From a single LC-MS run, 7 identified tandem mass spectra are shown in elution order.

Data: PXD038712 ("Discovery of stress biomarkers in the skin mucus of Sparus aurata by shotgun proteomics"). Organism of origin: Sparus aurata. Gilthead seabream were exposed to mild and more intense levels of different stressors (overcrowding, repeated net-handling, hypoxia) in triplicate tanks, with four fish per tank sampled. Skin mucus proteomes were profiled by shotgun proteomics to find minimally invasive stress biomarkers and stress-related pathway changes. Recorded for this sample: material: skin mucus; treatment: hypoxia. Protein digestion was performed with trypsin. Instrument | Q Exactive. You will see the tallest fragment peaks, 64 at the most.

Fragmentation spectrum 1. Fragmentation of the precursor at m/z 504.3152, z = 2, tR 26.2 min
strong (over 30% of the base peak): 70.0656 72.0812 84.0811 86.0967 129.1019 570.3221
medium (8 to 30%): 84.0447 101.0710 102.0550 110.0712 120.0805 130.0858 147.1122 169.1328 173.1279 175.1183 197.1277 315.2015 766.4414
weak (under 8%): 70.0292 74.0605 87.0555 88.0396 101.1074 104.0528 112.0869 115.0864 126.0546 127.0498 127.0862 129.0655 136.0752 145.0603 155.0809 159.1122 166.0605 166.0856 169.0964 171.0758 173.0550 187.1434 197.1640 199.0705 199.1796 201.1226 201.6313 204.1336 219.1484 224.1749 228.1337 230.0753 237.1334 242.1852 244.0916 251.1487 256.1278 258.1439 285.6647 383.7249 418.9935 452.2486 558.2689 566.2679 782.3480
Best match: KIPVPSAPAK - very likely, 90%
Calculated mass: 1006.6175 Da; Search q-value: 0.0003
Assignments:
ion	m/z
y1	147.1122
y3	315.2015
y6	570.3221
y6++	285.6647
y8	766.4414
y8++	383.7249
b2	242.1852
y1-H2O	129.1019
y1-NH3	130.0858
y2-NH3	201.1226
y5-H2O++	228.1337
b2-H2O	224.1749
a1	101.1074
internal PSA	256.1278
internal PVPSA	452.2486
imm(P)	70.0656
imm(V)	72.0812
imm(K-NH3)	84.0811
imm(L/I)	86.0967

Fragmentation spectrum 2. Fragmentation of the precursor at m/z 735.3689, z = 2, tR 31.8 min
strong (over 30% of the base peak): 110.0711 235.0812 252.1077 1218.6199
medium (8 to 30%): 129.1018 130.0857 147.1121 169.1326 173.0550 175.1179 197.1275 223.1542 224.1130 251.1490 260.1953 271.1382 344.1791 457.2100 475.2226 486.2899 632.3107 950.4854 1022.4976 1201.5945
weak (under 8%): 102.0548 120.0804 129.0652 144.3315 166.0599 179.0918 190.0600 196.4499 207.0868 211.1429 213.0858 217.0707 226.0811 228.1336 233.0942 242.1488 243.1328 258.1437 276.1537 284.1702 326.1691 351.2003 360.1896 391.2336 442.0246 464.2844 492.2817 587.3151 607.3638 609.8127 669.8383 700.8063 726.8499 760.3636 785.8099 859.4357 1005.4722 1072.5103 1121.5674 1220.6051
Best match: NHPVYVQFSNHK - near certain, 99%
Calculated mass: 1468.7211 Da; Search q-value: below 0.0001
Assignments:
ion	m/z
y1	147.1121
y2	284.1702
y5	632.3107
y6	760.3636
y7	859.4357
y8	1022.4976
y9	1121.5674
y10	1218.6199
y10++	609.8127
b2	252.1077
b9	1072.5103
y1-H2O	129.1018
y1-NH3	130.0857
y8-NH3	1005.4722
y10-NH3	1201.5945
b2-NH3	235.0812
a2	224.1130
parent-NH3++	726.8499
internal PV-CO	169.1326
internal PV	197.1275
internal VQ	228.1336
internal PVY	360.1896
internal PVYVQ	587.3151
imm(H)	110.0711
imm(F)	120.0804

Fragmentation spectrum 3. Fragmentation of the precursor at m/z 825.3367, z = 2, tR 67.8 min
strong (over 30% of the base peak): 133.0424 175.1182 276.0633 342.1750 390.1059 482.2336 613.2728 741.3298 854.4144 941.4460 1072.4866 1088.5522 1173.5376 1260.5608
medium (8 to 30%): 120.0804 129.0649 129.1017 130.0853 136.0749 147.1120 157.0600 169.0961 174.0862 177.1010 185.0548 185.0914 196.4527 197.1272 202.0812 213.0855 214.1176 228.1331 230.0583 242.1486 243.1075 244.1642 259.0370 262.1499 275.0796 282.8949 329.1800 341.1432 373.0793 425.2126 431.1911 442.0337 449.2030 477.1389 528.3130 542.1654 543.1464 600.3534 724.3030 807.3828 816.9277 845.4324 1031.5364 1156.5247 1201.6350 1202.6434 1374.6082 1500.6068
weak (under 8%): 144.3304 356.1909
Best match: C(+57.02)DNSTMSLQMGYSR - near certain, 99%
Calculated mass: 1648.6644 Da; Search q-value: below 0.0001
Assignments:
ion	m/z
y1	175.1182
y2	262.1499
y3	425.2126
y4	482.2336
y5	613.2728
y6	741.3298
y7	854.4144
y8	941.4460
y9	1072.4866
y10	1173.5376
y11	1260.5608
y12	1374.6082
b2	276.0633
b3	390.1059
b4	477.1389
y6-NH3	724.3030
b3-NH3	373.0793
a1	133.0424
internal NS-CO	174.0862
internal NS	202.0812
internal LQ	242.1486
internal SLQ	329.1800
imm(Y)	136.0749

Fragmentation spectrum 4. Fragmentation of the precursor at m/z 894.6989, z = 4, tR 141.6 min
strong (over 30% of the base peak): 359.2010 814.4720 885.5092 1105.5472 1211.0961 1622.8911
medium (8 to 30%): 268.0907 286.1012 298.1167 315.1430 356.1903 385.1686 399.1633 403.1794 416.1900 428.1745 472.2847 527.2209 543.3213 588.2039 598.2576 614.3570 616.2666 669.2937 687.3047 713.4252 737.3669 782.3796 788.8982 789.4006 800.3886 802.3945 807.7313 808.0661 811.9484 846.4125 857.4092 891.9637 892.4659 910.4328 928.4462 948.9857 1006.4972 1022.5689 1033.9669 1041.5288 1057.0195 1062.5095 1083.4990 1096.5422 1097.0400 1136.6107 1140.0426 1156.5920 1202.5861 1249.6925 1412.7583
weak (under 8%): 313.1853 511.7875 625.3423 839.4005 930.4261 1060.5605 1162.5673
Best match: ETWQAALGALNPNPTDNC(+57.02)PLYLNHATVAALPSR - near certain, 99%
Calculated mass: 3574.7627 Da; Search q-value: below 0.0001
Assignments:
ion	m/z
y3	359.2010
y4	472.2847
y5	543.3213
y6	614.3570
y7	713.4252
y8	814.4720
y9	885.5092
y10	1022.5689
y10++	511.7875
y11	1136.6107
y12	1249.6925
y13	1412.7583
y15	1622.8911
y15++	811.9484
y16++	891.9637
y17++	948.9857
y18++	1006.4972
y19++	1057.0195
y20++	1105.5472
y20+++	737.3669
y21++	1162.5673
y22++	1211.0961
y22+++	807.7313
b5	616.2666
b6	687.3047
b7	800.3886
b8	857.4092
b9	928.4462
b10	1041.5288
y20-H2O++	1096.5422
y20-NH3++	1097.0400
y22-NH3++	1202.5861
b3-H2O	399.1633
b4-H2O	527.2209
b5-H2O	598.2576
b6-H2O	669.2937
b7-H2O	782.3796
b8-H2O	839.4005
b9-H2O	910.4328
internal AALG	313.1853
internal WQ	315.1430
internal GALN	356.1903
internal TWQ	416.1900
internal NPTD	428.1745
internal PTDNC(+57.02)	588.2039
y22+++ isotope	808.0661
y16++ isotope	892.4659

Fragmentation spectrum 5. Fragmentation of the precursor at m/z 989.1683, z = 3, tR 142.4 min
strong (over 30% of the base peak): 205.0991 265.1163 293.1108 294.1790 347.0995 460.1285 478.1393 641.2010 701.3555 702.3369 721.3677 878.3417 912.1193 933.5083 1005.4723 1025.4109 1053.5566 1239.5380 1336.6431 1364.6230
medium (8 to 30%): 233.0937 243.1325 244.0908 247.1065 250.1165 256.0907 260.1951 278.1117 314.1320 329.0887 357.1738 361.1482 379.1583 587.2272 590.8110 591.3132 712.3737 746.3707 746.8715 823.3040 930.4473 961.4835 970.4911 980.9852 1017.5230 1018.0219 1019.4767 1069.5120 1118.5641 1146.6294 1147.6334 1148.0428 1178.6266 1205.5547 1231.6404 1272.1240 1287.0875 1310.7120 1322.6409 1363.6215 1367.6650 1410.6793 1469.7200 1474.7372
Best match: STTTTRLEDLLQDAVEEREQLNEFK - very likely, 90%
Calculated mass: 2964.4676 Da; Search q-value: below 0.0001
Assignments:
ion	m/z
y2	294.1790
y12++	746.3707
y16++	980.9852
b9	1005.4723
b10	1118.5641
b11	1231.6404
b13	1474.7372
b22++	1272.1240
b23++	1336.6431
y11-NH3++	702.3369
y12++ isotope	746.8715

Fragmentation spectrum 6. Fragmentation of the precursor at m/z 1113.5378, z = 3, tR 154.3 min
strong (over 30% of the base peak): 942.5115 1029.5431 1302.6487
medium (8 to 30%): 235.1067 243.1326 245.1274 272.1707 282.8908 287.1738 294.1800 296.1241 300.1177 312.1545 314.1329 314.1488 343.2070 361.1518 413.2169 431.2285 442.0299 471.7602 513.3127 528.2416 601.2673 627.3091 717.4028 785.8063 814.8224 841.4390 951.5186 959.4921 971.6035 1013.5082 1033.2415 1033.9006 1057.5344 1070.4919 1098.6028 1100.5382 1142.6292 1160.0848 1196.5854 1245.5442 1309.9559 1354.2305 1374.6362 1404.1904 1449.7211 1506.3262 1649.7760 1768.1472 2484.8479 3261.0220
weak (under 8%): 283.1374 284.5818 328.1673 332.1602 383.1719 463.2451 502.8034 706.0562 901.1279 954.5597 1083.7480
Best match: DVPFSVPDTITTWETEAFC(+57.02)LSPQGFGLAPR - very likely, 90%
Calculated mass: 3337.5965 Da; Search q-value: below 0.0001
Assignments:
ion	m/z
y2	272.1707
y3	343.2070
y5	513.3127
y7	717.4028
y9	942.5115
y9++	471.7602
y10	1029.5431
y11	1142.6292
y12	1302.6487
y13	1449.7211
b3	312.1545
y9-NH3++	463.2451
b5-H2O	528.2416
b6-H2O	627.3091
internal FS	235.1067
internal PF	245.1274
internal PQG	283.1374
internal PDT-H2O	296.1241
internal PDT	314.1329
internal PFS-H2O	314.1488
internal PFS	332.1602
internal C(+57.02)LS	361.1518
internal VPFS	431.2285

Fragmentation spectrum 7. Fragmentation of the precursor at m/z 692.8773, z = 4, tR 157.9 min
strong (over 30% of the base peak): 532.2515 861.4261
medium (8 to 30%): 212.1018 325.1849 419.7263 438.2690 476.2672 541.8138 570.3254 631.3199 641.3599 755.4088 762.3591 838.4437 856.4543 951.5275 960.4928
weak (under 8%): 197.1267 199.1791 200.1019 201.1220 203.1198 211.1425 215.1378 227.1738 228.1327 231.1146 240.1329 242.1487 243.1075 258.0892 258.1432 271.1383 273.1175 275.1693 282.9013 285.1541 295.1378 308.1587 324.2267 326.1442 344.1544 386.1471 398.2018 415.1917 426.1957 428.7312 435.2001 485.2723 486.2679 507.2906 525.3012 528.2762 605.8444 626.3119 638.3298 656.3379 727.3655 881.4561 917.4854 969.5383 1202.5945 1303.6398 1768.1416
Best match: NPLLSMVTLLGAAIATGNAVVMVPC(+57.02)QK - near certain, 99%
Calculated mass: 2767.4798 Da; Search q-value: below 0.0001
Assignments:
ion	m/z
y2	275.1693
y3	435.2001
y4	532.2515
y5	631.3199
y6	762.3591
y7	861.4261
y8	960.4928
y11	1202.5945
y12	1303.6398
b2	212.1018
b3	325.1849
b4	438.2690
b5	525.3012
b6	656.3379
b7	755.4088
b8	856.4543
b9	969.5383
y2-NH3	258.1432
b3-NH3	308.1587
b5-H2O	507.2906
b6-H2O	638.3298
b8-H2O	838.4437
b9-H2O	951.5275
internal VP	197.1267
internal LL-CO	199.1791
internal GAA	200.1019
internal LS	201.1220
internal MV-CO	203.1198
internal PL	211.1425
internal TL	215.1378
internal LL	227.1738
internal MV	231.1146
internal LGA	242.1487
internal GNA	243.1075
internal PC(+57.02)	258.0892
internal TGN	273.1175
internal NAV	285.1541
internal PLL	324.2267
internal ATGN	344.1544
internal PC(+57.02)Q	386.1471